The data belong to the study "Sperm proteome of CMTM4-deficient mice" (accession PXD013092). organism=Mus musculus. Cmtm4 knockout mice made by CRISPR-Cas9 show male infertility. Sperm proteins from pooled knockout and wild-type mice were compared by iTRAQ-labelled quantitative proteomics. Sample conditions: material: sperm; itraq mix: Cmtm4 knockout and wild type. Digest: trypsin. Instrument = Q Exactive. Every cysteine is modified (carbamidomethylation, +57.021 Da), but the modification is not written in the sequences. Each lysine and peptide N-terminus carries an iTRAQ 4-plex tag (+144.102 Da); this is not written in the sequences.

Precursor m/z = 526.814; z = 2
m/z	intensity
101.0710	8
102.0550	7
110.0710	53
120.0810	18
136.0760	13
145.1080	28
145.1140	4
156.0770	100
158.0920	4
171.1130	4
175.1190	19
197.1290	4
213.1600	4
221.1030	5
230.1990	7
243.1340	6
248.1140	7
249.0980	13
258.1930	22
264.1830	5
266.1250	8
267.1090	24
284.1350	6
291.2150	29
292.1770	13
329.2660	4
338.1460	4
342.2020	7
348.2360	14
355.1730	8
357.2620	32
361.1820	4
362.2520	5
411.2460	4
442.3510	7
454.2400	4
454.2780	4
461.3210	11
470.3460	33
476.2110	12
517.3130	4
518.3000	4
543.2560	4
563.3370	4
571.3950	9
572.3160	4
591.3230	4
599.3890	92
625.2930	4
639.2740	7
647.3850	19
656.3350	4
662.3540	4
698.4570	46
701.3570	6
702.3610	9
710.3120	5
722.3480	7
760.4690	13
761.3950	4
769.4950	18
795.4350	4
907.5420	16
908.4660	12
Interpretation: LVLEVAQH, probability 0.99
Modified residues: only the fixed ones | Matched intensity: 63% | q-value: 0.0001 | Protein match: ATP synthase F(1) complex catalytic subunit beta, mitochondrial (Atp5f1b, P56480) | Precursor neutral mass: 1051.613 Da | Termini: one end was not made by the enzyme | Stretches of unproven order: none
Fragment annotation:
mz,ion
156.0770,y(1)
599.3890,b(4)
110.0710,H immonium
698.4570,b(5)
470.3460,b(3)
357.2620,b(2)
145.1080,intact tag
267.1090,y(2)-NH3
258.1930,b(1)
769.4950,b(6)
571.3950,a(4)
355.1730,y(3)
101.0710,Q immonium
266.1250,y(2)-H2O
230.1990,a(1)
342.2020,int(VLE)
442.3510,a(3)
102.0550,E immonium
243.1340,int(LE)
284.1350,y(2)
338.1460,y(3)-NH3
795.4350,y(7)
171.1130,int(VA)
518.3000,prec-NH3++
454.2400,y(4)
213.1600,int(VL)
329.2660,a(2)